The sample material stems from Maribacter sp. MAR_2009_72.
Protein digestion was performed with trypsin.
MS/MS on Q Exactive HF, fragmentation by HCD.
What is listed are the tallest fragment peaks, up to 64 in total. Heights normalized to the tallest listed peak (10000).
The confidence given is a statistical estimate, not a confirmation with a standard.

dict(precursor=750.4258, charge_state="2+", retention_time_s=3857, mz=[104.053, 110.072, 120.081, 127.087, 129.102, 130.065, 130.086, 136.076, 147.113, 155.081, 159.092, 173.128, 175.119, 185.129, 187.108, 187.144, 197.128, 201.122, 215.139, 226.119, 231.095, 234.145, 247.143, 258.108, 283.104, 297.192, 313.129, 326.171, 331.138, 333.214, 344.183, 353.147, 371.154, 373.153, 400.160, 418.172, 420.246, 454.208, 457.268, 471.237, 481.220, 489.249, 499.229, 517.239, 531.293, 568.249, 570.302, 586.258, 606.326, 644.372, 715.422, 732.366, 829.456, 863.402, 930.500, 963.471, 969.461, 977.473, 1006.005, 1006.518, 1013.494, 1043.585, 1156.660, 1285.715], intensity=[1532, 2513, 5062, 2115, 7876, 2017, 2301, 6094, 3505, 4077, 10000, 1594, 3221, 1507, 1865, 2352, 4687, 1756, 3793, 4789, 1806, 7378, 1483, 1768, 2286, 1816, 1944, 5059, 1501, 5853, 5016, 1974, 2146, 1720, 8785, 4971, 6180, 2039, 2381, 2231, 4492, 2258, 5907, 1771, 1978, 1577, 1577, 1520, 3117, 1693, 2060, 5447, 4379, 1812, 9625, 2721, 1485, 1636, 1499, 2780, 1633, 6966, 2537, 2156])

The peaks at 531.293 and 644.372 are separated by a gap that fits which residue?
That is a gap of 113.079, so it matches leucine or isoleucine (L/I) (residue mass 113.084).

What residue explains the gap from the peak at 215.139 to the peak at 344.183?
A gap of 129.044 fits glutamate (E), residue mass 129.043.

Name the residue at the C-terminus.
Arginine (R).

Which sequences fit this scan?
1) ITEILTNALNIER (confident, 99%)

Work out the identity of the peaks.
175.119 y1
531.293 y4
644.372 y5
829.456 y7
930.500 y8
1043.585 y9
1156.660 y10
1285.715 y11
215.139 b2
344.183 b3
457.268 b4
197.128 b2-18
326.171 b3-18
187.144 a2

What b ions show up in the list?
b2, b3 and b4.

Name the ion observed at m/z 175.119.
At m/z 175.119 the ion is y1, which denotes the last residue (R), charge 1+.